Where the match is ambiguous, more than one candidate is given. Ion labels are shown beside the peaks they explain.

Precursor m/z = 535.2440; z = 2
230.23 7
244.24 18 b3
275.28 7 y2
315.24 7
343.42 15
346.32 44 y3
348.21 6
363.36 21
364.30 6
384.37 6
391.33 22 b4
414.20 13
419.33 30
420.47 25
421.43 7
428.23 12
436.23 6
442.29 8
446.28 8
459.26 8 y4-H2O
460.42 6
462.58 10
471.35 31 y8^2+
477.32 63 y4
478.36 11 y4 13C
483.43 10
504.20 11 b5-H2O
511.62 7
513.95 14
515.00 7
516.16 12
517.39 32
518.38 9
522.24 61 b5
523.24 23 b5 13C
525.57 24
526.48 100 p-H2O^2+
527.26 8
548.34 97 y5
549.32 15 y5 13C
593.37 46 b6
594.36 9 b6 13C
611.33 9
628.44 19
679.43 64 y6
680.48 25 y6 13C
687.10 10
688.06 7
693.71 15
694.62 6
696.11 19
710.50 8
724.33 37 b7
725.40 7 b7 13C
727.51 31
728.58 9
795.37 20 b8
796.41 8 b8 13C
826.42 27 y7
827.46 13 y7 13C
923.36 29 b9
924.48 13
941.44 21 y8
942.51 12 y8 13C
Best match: GADFMAMAQK [almost certain]
Molecular formula: C45H72N12O14S2 | Calculated mass: 1068.4732 Da | Explained intensity: 64% | Backbone bonds with an ion: 8 of 9 | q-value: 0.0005

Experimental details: The study covers Bathymodiolus thermophilus and Bathymodiolus azoricus. The sample: material: gill tissue. Peptides were produced with trypsin as the protease. The fragment scans are low resolution (about ±0.5 m/z).